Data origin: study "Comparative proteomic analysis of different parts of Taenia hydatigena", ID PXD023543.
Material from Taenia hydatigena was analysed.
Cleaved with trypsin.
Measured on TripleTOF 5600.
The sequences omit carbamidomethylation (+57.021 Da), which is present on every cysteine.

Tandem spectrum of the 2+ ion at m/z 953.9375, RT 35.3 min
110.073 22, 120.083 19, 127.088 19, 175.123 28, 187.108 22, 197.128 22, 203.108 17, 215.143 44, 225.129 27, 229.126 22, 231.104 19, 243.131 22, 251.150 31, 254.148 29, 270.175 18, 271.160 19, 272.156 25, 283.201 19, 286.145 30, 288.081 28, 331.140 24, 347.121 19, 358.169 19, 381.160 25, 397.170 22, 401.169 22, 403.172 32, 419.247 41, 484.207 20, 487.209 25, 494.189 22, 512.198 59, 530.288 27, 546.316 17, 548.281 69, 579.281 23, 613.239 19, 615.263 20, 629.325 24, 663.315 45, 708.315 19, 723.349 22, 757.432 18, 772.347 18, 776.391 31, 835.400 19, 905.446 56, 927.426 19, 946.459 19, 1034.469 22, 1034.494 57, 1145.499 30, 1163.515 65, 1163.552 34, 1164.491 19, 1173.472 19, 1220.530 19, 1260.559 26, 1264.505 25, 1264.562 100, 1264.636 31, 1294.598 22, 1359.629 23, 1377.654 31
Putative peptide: ELGDDLTEEEIDEMIR (90%)
Molecular formula: C78H127N19O34S
Calculated monoisotopic mass: 1905.8514 Da
Precursor error: +4.8 ppm
Matched intensity: 42%
Bond coverage: 10 of 15
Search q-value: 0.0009
Neutral mass: 1905.860 Da
Stretches of unproven order: E1-L2, G3-D5, M14-R16
Fragment matches: 419.247 -> y3; 548.281 -> y4; 663.315 -> y5; 776.391 -> y6; 905.446 -> y7; 1034.494 -> y8; 1163.515 -> y9; 1264.562 -> y10; 1377.654 -> y11; 243.131 -> b2; 1145.499 -> y9-H2O; 1359.629 -> y11-H2O; 397.170 -> b4-H2O; 512.198 -> b5-H2O; 215.143 -> a2; 272.156 -> a3; 288.081 -> int GDD